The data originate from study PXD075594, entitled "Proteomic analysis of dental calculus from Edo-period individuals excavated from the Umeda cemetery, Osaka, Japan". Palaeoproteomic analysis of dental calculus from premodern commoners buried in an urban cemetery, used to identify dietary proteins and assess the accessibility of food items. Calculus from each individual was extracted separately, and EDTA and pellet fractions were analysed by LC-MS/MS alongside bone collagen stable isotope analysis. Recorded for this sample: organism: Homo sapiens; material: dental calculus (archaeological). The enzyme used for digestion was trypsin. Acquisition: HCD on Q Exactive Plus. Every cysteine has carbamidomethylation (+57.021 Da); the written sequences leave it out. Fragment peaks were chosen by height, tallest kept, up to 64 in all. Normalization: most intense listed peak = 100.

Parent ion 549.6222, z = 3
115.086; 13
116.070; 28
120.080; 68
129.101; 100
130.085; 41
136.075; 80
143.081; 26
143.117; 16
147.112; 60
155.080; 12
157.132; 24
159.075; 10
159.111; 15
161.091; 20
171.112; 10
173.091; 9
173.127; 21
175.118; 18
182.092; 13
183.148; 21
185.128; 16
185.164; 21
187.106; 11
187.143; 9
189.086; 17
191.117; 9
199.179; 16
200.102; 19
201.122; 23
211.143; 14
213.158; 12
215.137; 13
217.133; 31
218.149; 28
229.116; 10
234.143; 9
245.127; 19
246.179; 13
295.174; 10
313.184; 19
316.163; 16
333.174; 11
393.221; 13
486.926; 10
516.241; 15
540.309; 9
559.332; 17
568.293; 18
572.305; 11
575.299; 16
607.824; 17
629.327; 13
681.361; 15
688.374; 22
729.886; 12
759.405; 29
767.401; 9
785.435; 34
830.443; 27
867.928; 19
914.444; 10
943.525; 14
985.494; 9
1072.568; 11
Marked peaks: 120.080 is F immonium | 129.101 is y(1)-H2O | 130.085 is y(1)-NH3 | 147.112 is y(1) | 161.091 is a(2) | 189.086 is b(2) | 316.163 is internal PFA | 486.926 is y(14)^3+ | 516.241 is internal PFAAQ[Deamidated] | 559.332 is y(5) | 572.305 is y(11)^2+ | 607.824 is y(12)^2+ | 629.327 is internal PFAAQ[Deamidated]L | 681.361 is y(13)^2+ | 688.374 is y(6) | 729.886 is y(14)^2+ | 759.405 is y(7) | 830.443 is y(8) | 943.525 is y(9) | 1072.568 is y(10)
Plausible peptides:
1. STPFAAQ[Deamidated]LAAENAARK	very high, 98%
Modified residues: deamidation on Q7
Molecular formula: C71H115N21O24
Calculated mass: 1645.8424 Da
Residues the ladder does not order: S1-T2, N12-R15